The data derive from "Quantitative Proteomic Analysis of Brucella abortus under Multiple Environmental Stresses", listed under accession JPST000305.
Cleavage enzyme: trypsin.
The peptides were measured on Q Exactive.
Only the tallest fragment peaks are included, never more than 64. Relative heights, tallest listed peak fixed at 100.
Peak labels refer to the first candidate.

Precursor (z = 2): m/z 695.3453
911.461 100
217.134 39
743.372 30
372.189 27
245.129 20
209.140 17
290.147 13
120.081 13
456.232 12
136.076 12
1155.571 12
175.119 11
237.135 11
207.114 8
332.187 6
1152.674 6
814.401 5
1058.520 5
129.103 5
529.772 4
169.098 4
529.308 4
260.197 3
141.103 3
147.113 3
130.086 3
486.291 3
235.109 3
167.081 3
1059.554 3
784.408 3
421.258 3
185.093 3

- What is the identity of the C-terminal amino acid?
  Arginine, written R.

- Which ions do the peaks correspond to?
  y1+ 175.12; y2+ 290.15; y6+ 743.37; y6++ 372.19; y7+ 814.40; y8+ 911.46; y8++ 456.23; y9+ 1058.52; y9++ 529.77; y10+ 1155.57; b2+ 235.11; a2+ 207.11; AP-CO internal 141.10; AP internal 169.10; PF-CO internal 217.13; PF internal 245.13; immonium F 120.08; immonium Y 136.08

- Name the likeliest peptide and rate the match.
  YAPFPAPQLDDR, 99%

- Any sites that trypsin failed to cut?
  Missed cleavages: none.

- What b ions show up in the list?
  b2.

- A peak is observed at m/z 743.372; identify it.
  The m/z 743.372 peak is y6+, meaning the last 6 residues (PQLDDR), charge 1+.

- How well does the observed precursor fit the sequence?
  The computed m/z is 695.3435; the error is therefore +2.6 ppm.